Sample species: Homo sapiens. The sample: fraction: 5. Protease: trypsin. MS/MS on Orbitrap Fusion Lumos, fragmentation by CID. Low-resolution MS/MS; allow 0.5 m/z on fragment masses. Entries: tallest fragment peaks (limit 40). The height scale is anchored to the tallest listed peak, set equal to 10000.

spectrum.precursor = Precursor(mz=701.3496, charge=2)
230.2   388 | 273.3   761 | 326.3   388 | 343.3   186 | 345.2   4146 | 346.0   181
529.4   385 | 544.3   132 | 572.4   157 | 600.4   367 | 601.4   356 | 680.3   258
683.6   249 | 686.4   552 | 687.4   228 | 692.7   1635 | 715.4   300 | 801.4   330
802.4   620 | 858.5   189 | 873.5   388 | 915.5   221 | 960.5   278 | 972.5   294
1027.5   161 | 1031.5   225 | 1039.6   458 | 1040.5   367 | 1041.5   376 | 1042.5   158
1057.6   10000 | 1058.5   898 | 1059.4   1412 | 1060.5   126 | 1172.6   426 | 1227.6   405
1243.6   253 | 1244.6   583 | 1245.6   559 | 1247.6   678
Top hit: (tmt)-DPSASNGGGSPAR [0.99]
PTMs: a TMT 6/10/11-plex tag on the N-terminus
Monoisotopic mass: 1400.6847 Da
Precursor mass error: -0.0 ppm
Intensity explained: 79%
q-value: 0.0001
Protein: Vinexin (SORBS3, O60504)
Position in protein: 364-376
Residues whose order the peaks leave open: P11-A12
Peak assignments:
1057.6  y12
345.2  b1
692.7  precursor-H2O++
1059.4  b10
1058.5  y12 isotope
802.4  y9
1039.6  y12-H2O
1227.6  b12
873.5  y10
326.3  y3-NH3
1041.5  b10-H2O
600.4  b4
801.4  b6
715.4  y8
972.5  b9
960.5  y11
687.4  b5
1031.5  a10
915.5  b8
858.5  b7
343.3  y3
572.4  a4
544.3  y6
1060.5  b10 isotope